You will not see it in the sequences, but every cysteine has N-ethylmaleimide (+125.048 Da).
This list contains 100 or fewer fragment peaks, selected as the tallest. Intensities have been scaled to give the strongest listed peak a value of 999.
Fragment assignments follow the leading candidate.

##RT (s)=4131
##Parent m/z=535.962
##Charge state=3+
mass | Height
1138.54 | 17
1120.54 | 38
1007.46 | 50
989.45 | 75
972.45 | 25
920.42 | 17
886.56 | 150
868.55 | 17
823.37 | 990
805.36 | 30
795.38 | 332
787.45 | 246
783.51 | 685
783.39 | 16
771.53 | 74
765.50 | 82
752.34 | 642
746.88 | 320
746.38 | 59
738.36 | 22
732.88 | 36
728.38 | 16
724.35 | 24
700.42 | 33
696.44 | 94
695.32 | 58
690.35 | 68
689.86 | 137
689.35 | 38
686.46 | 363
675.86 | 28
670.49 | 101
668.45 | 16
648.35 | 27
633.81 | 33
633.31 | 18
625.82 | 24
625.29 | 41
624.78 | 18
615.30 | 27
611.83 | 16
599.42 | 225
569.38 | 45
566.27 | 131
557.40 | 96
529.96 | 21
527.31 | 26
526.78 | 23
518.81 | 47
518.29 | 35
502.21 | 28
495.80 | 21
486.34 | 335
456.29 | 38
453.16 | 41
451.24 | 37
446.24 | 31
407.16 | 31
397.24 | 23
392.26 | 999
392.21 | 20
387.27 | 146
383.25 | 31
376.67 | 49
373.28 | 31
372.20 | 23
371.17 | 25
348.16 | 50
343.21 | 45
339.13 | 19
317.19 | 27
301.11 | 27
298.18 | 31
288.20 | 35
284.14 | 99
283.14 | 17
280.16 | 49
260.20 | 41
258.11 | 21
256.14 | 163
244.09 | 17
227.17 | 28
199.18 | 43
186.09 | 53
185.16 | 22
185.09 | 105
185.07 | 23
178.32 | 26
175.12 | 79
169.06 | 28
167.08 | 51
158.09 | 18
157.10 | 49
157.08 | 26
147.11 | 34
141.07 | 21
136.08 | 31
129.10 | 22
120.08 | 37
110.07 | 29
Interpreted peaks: y1 +R at 175.12, y2 +I at 288.20, y3 +V at 387.27, y4 +V at 486.34, y5 +I at 599.42, y6 +S at 686.46, y7 +P at 783.51, y7²⁺ at 392.26, b3 +RFF at 451.24, b4 +D at 566.27, b5 +E at 695.32, b5²⁺ at 348.16, b6 +G at 752.34, b6²⁺ at 376.67, b7 +A at 823.37, b8 +P at 920.42, b9 +S at 1007.46, b10 +I at 1120.54, y1-NH3 at 158.09, y6-H2O at 668.45, y7-H2O at 765.50, y7-H2O²⁺ at 383.25, b7-H2O at 805.36, b9-H2O at 989.45, a7 at 795.38, p-H2O³⁺ at 529.96, PS-CO internal at 157.10, PS-H2O internal at 167.08, PS internal at 185.09, EGA internal at 258.11, PSI-H2O internal at 280.16, PSI internal at 298.18, PSIV internal at 397.24, imm F at 120.08
Candidate: RFFDEGAPSIVVIR (prob. 0.99)
Mods: none | Theoretical neutral mass: 1604.8675 Da | Intensity explained: 65% | Backbone bonds with an ion: 11 of 13 | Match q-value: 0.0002 | Measured neutral mass: 1604.864 Da | Order not shown by the fragments: R1-F3

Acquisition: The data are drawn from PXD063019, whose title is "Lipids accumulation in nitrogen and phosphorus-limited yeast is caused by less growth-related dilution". The study covers Yarrowia lipolytica and Rhodotorula toruloides. Conditions of this sample: strain: IFO0880; material: cells; method: label-free data-dependent acquisition, Orbitrap Fusion Lumos. Digestion was done with trypsin. Fragmented by HCD.